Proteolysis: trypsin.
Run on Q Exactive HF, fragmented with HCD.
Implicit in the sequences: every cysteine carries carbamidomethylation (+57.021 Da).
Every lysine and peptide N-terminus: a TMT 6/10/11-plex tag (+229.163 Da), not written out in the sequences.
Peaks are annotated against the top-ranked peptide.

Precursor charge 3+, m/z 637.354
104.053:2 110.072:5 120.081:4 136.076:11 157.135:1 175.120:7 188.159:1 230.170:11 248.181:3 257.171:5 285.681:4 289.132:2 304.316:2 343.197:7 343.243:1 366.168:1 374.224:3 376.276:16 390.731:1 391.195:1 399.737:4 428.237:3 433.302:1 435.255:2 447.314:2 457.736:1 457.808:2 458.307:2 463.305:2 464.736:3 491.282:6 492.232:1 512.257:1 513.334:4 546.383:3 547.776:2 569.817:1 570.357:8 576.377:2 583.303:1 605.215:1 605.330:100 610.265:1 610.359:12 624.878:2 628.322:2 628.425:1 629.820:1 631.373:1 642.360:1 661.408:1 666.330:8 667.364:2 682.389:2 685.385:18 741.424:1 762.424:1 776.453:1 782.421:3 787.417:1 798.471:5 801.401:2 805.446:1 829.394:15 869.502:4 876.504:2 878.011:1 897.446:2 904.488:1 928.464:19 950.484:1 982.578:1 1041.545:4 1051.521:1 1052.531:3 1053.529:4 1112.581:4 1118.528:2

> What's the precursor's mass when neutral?
Computed: 1909.040 Da. Method: (m/z − 1.00728) × 3.

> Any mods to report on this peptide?
Yes. Modification entry: deamidation on N10.

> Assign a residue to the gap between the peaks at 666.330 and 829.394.
Peak-to-peak difference 163.064; matches tyrosine (Y), residue mass 163.063.

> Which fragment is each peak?
* 376.276 = y1
* 513.334 = y2
* 257.171 = y2++
* 570.357 = y3
* 285.681 = y3++
* 685.385 = y4
* 343.197 = y4++
* 798.471 = y5
* 399.737 = y5++
* 869.502 = y6
* 435.255 = y6++
* 666.330 = b4
* 829.394 = b5
* 928.464 = b6
* 1041.545 = b7
* 1112.581 = b8
* 801.401 = a5
* 110.072 = immonium H
* 136.076 = immonium Y
* 230.170 = cleaved tag

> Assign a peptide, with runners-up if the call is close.
DYTGYVLALN[Deamidated]GHK
How sure: very high
Competing matches: n/a

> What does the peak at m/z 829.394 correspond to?
m/z 829.394 is identified as b5, representing the first 5 residues (DYTGY), charge 1+.

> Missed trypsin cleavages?
The peptide contains none.

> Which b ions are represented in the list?
b4, b5, b6, b7 and b8.

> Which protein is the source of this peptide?
DnaJ homolog subfamily C member 16 (Dnajc16, Q5FVM7), residues 690 to 702.